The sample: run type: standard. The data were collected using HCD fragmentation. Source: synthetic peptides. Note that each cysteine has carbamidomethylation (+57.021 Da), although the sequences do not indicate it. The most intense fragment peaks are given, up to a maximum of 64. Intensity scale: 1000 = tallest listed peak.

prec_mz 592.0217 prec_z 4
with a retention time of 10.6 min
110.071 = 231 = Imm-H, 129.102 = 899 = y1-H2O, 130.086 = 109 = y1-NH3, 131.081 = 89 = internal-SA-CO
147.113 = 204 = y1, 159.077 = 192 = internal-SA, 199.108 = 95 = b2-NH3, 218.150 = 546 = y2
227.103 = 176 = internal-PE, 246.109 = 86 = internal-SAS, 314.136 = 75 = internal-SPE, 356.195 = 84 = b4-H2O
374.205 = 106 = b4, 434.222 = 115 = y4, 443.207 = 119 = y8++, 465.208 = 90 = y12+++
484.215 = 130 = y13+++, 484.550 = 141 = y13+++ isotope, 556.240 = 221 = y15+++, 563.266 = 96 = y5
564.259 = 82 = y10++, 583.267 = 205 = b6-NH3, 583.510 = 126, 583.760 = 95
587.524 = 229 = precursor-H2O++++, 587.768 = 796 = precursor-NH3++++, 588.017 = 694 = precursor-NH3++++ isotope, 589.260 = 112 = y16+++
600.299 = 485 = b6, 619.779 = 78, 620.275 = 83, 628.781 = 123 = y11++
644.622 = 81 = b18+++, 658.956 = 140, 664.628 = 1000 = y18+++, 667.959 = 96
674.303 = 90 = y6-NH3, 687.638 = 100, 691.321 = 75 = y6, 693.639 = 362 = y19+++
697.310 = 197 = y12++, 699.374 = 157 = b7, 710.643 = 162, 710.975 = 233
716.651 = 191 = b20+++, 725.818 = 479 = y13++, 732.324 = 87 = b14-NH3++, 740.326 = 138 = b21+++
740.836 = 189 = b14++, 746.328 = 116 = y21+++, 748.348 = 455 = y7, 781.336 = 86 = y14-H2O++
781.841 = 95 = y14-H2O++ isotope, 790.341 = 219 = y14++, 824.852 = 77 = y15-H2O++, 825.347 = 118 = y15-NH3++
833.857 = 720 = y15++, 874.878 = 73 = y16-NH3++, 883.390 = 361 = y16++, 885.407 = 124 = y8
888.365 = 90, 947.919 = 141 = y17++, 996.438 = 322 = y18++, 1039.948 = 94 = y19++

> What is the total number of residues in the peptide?
Peptide length = 22 residues.

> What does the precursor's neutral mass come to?
(m/z − 1.00728) × 4 = 2364.058 Da.

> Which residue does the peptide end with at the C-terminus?
Lysine, written K.

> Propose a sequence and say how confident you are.
KSASPEVSEGHENQHGQESEAK - confident

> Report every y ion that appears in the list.
y1, y2, y4, y5, y6, y7, y8, y10, y11, y12, y13, y14, y15, y16, y17, y18, y19 and y21.

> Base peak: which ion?
The peak at m/z 664.628 belongs to y18+++, i.e. the last 18 residues (PEVSEGHENQHGQESEAK), charge 3+.

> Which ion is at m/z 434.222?
At m/z 434.222: y4, corresponding to the last 4 residues (SEAK), charge 1+.